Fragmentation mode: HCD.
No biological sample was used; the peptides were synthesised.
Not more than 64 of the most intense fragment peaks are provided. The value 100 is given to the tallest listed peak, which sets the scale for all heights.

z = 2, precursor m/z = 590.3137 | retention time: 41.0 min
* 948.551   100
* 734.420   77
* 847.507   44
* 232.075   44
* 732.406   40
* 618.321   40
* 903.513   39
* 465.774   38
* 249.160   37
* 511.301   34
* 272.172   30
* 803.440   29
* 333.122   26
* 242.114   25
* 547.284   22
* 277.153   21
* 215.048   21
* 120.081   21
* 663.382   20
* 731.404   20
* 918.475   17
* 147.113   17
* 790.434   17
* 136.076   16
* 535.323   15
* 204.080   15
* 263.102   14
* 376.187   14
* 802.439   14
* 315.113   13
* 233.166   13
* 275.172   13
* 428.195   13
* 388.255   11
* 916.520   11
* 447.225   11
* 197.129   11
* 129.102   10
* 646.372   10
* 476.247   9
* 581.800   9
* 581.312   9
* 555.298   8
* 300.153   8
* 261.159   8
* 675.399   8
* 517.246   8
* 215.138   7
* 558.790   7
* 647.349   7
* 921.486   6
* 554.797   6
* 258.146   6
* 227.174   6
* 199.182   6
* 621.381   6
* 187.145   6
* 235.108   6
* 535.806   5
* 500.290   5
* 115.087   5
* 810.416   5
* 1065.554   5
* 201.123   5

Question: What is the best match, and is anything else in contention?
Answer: AC[Carbamidomethyl]TLAQFLQK - 99%

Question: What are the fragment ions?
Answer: y8 948.551; y6 734.420; y7 847.507; b2 232.075; y8-H2O(2+) 465.774; b3 333.122; imm(F) 120.081; y5 663.382; y1 147.113; y4 535.323; a2 204.080; b3-H2O 315.113; internal FL-CO 233.166; y2 275.172; b4-H2O 428.195; y3 388.255; internal TL-H2O 197.129; y1-H2O 129.102; parent-NH3(2+) 581.800; parent-H2O(2+) 581.312; y9(2+) M+1 555.298; internal FL 261.159; b5 517.246; internal TL 215.138; y9(2+) 554.797; y2-NH3 258.146; internal TL-CO 187.145
Likely also present: FDLALAATEAR/2 at m/z 589.31, with b2 263.102; b3 376.187; b4 447.225; y4 476.247; y5 547.284; y6 618.321; y7 731.404; y8 802.439